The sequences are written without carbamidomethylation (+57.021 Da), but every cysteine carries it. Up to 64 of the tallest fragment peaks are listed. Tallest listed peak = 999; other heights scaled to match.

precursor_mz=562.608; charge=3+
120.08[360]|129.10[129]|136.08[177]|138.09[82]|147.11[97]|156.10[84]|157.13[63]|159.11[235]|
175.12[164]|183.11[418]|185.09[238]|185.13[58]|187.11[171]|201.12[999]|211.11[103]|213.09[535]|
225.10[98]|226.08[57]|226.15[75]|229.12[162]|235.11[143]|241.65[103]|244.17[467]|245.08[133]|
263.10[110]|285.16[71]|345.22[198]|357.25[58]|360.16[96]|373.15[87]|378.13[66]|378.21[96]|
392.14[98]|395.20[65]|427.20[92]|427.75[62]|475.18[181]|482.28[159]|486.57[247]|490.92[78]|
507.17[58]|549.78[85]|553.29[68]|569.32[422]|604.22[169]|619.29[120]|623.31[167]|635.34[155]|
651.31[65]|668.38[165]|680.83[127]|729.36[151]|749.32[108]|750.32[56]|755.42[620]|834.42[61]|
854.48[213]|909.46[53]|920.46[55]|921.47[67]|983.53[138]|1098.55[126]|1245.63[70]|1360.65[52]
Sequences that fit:
- EVPDFDEVSVSHGIR | confident
Mods: none
Elemental formula: C73H112N20O26
Calculated monoisotopic mass: 1684.8057 Da
Explained intensity: 72%
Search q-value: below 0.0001
Measured neutral mass: 1684.802 Da
Order not fixed by the main ion series: E1-V2, G13-I14
Matched peaks: {"201.12": "a2", "755.42": "y7", "213.09": "int. PD", "569.32": "y5", "120.08": "imm(F)", "486.57": "y13+++", "185.09": "int. PD-CO", "159.11": "int. VS-CO", "854.48": "y8", "345.22": "y3", "475.18": "int. PDFD", "187.11": "int. VS", "604.22": "int. PDFDE", "623.31": "y11++", "668.38": "y6", "175.12": "y1", "229.12": "b2", "482.28": "y4", "729.36": "y13++", "235.11": "int. DF-CO", "983.53": "y9", "245.08": "int. DE", "680.83": "y12++", "1098.55": "y10", "263.10": "int. DF", "211.11": "b2-H2O", "241.65": "y4++", "225.10": "int. SH", "392.14": "int. FDE", "378.21": "y7++", "360.16": "int. PDF", "549.78": "y10++", "285.16": "y5++", "1245.63": "y11", "378.13": "int. DFD", "395.20": "int. SHGI", "427.75": "y8++", "507.17": "int. DFDE", "1360.65": "y12"}

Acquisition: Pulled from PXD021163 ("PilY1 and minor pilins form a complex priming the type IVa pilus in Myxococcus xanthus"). The biological material was derived from Myxococcus xanthus DK 1622. The sample: strain: DK1622 derivative. The proteins had been digested by trypsin. For these measurements the instrument was Q Exactive.